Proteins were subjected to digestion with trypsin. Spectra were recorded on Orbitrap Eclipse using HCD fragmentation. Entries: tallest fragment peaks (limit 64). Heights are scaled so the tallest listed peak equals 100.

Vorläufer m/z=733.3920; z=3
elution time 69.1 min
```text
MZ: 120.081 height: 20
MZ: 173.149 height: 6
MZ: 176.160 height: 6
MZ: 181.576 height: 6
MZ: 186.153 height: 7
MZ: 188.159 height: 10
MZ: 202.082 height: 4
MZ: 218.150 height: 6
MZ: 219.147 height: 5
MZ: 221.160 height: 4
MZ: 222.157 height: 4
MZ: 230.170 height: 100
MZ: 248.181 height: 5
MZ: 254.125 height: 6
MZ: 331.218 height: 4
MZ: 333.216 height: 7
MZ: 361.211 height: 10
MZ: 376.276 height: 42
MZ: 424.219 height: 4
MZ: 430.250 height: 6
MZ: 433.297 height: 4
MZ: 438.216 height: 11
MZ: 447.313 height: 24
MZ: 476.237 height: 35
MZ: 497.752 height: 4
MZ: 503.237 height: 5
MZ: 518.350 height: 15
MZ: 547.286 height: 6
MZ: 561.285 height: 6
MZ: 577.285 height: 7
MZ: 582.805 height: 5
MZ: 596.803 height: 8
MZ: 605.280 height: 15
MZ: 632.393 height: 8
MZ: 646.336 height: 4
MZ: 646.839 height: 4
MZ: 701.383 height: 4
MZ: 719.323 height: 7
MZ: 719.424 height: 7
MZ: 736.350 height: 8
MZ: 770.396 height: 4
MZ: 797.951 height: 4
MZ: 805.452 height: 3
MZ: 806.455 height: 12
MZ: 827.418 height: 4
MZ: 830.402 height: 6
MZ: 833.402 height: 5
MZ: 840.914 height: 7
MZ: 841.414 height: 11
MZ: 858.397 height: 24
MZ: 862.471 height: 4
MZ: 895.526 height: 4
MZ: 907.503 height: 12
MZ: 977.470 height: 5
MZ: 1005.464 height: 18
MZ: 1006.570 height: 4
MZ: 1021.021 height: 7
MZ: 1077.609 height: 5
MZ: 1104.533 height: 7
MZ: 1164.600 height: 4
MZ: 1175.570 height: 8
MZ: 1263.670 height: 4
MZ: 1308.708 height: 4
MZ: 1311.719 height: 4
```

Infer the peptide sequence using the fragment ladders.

With m/z 733.3920 and charge 3+, the precursor has a neutral mass of 2197.154 Da.

The y series is read from the C-terminus and starts from water plus a proton (19.018):
y1 376.276: +357.258 = K(+229.16)
y2 447.313: +71.037 = A
y3 518.350: +71.037 = A
y4 632.393: +114.043 = N
y5 719.424: +87.031 = S
y6 806.455: +87.031 = S
y7 907.503: +101.048 = T
y8 1006.570: +99.067 = V
y9 1077.609: +71.039 = A
How far from the last y ion to MH+? 1120.55 = residues left unassigned

Take a proton (1.007) as the start and read the b series from the N-terminus:
b1 361.211: +360.204 = M with the terminal +229.16
b2 476.237: +115.026 = D
b3 605.280: +129.043 = E
b4 719.323: +114.043 = N

Given the precursor mass, the b ion at 719.323 and the y ion at 1077.609 break bonds that are 402.24 apart: residues left unassigned

These singly charged ions give only part of the sequence: (+229.16)-MDEN<gap 402.24>AVTSSNAAK(+229.16).

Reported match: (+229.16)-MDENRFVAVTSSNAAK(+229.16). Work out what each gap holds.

402.24 Da is RFV, whose residues add up to 402.238.
The peptide's calculated mass is 2197.157 Da.

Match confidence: 0.99
Peak identities:
imm. F	120.081
internal SN	202.082
tag ion	230.170
a1	333.216
b1	361.211
y1	376.276
b5 2+	438.216
y2	447.313
b2	476.237
b6-NH3 2+	503.237
y3	518.350
b7 2+	561.285
a3	577.285
b8 2+	596.803
b3	605.280
y4	632.393
b9 2+	646.336
b9 2+ 13C	646.839
b4	719.323
y5	719.424
y6	806.455
b13 2+	840.914
b13 2+ 13C	841.414
b5-NH3	858.397
y7	907.503
b6-NH3	1005.464
y8	1006.570
y9	1077.609
b7-NH3	1104.533
b8-NH3	1175.570